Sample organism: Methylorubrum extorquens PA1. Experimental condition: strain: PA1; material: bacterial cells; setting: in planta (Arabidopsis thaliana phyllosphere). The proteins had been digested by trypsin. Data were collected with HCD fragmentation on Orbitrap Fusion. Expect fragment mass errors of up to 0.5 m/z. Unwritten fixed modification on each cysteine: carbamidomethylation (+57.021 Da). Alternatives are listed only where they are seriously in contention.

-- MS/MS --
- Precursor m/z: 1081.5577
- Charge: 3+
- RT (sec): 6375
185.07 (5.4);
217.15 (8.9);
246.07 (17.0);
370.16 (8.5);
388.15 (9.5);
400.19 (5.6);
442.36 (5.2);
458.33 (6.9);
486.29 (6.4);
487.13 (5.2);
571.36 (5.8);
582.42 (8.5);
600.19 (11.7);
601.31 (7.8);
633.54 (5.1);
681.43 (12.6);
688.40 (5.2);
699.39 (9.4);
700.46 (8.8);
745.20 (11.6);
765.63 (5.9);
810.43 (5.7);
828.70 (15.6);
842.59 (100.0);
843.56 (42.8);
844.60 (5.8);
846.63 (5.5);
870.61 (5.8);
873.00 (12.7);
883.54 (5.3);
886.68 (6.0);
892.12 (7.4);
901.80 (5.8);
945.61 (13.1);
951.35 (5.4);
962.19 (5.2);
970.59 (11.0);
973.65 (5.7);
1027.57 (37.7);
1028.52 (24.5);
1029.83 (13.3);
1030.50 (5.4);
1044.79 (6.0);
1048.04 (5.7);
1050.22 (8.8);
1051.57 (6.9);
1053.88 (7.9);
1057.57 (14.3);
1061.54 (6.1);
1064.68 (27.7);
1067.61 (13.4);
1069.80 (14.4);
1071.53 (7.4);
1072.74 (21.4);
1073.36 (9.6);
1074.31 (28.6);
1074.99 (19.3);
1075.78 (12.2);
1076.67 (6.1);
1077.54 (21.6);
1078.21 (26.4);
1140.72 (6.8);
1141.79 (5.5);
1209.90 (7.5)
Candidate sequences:
- GTGGDLVVFVGDDLALSGAASEALGQPGTELVAR	fairly confident
Mods: none
Monoisotopic mass: 3241.6467 Da
Bond coverage: 13 of 33
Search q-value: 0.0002
Protein match: Probable cytosol aminopeptidase (pepA, A9VXD6)
Location: 16-49
Species: Methylorubrum extorquens
Precursor neutral mass: 3241.651 Da
Order not fixed by the main ion series: G1-D5, L6-V7, G11-A19, A20-L24, T29-E30, L31-V32, A33-R34
Fragment matches: 246.07 y2 | 458.33 y4 | 688.40 y6 | 745.20 y7 | 842.59 y8 | 970.59 y9 | 1027.57 y10 | 388.15 b5 | 600.19 b7 | 699.39 b8 | 846.63 b9 | 945.61 b10 | 873.00 b19^2 | 370.16 b5-H2O | 582.42 b7-H2O | 681.43 b8-H2O | 828.70 b18-H2O^2 | 843.56 y8 iso1 | 1028.52 y10 iso1